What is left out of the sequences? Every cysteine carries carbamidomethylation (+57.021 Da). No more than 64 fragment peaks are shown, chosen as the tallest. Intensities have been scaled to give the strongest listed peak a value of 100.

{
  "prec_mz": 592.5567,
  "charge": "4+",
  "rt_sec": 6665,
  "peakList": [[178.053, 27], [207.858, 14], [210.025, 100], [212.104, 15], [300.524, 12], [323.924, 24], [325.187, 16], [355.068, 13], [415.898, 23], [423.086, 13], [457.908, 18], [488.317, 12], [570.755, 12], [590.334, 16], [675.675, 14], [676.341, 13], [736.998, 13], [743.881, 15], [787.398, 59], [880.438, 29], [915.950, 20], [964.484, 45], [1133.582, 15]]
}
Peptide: QTIPPAWSACERPTHFLSLR
Confidence: probable, 90%
Alternatives: nothing close
Modified residues: only the fixed ones
Formula: C106H163N31O29S
Error: +1.0 ppm
Explained intensity: 45%
Cleavages seen: 7 of 19
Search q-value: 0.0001
Observed mass: 2366.198 Da
Stretches of unproven order: Q1-I3, A9-F16, L17-R20
Annotated peaks:
m/z 488.32: y4
m/z 743.88: y12^2
m/z 787.40: y13^2
m/z 880.44: y14^2
m/z 915.95: y15^2
m/z 964.48: y16^2
m/z 675.68: y17^3
m/z 212.10: b2-18
m/z 325.19: b3-18
m/z 590.33: b6-18

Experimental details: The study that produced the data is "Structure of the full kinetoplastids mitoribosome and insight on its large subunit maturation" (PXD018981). The study's record names Leishmania tarentolae and Trypanosoma cruzi cruzi. The enzyme used for digestion was trypsin. Acquired on Q Exactive.